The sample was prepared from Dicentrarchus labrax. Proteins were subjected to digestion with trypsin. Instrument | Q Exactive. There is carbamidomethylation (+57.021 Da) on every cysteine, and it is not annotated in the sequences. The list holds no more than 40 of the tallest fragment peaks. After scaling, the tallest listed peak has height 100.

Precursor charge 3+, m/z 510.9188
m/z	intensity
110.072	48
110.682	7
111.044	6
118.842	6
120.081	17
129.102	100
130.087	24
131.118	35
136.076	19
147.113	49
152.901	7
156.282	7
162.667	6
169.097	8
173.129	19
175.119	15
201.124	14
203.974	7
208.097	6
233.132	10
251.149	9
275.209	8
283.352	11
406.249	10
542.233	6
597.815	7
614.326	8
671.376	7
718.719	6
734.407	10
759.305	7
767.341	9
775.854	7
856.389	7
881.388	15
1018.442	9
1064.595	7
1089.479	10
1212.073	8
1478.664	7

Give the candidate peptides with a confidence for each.
LQSLAHNMDDMKK
How sure: 0.90
Alternative assignments: LSQLAHNMDDMKK, 0.05
The order of two neighbouring residues is in doubt.

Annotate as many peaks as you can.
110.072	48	immonium H
110.682	7	?
111.044	6	?
118.842	6	?
120.081	17	?
129.102	100	y1-H2O+
130.087	24	y1-NH3+
131.118	35	?
136.076	19	?
147.113	49	y1+
152.901	7	?
156.282	7	?
162.667	6	?
169.097	8	?
173.129	19	?
175.119	15	?
201.124	14	?
203.974	7	?
208.097	6	?
233.132	10	?
251.149	9	?
275.209	8	y2+
283.352	11	?
406.249	10	y3+
542.233	6	?
597.815	7	?
614.326	8	?
671.376	7	?
718.719	6	?
734.407	10	?
759.305	7	?
767.341	9	y6+
775.854	7	?
856.389	7	?
881.388	15	y7+
1018.442	9	y8+
1064.595	7	?
1089.479	10	y9+
1212.073	8	?
1478.664	7	?

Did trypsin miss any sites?
Cleavage was missed after K12, for a total of 1.